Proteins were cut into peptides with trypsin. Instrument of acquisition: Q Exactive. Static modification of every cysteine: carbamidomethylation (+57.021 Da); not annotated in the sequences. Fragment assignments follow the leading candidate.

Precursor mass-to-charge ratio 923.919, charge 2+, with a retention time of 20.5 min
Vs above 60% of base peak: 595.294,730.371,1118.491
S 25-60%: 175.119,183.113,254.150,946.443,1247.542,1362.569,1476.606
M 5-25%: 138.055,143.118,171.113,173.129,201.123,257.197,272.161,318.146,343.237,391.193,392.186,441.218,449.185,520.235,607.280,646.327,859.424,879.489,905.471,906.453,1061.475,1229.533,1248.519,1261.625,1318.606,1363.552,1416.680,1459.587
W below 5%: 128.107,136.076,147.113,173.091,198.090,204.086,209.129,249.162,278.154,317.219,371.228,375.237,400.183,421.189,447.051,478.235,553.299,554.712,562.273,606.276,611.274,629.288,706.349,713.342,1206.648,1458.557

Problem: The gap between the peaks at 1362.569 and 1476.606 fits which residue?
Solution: Delta = 114.037; match: asparagine (N) (residue mass 114.043).

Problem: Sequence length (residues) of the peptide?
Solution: 17 residues in total.

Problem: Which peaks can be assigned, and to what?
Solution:
175.119: y1
391.193: y3
520.235: y4
730.371: y6
946.443: y8
1061.475: y9
1118.491: y10
1247.542: y11
1362.569: y12
1476.606: y13
201.123: b2
272.161: b3
371.228: b4
713.342: y6-NH3
1229.533: y11-H2O
1459.587: y13-NH3
183.113: b2-H2O
254.150: b3-H2O
173.129: a2
143.118: int. AV-CO
171.113: int. AV
173.091: int. TA
400.183: int. AVND

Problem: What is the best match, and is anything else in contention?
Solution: VTAVNDEGDSEPLESER
Confidence: very strong, 99%
Other possibilities: none in contention

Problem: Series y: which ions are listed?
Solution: y1, y3, y4, y6, y8, y9, y10, y11, y12 and y13.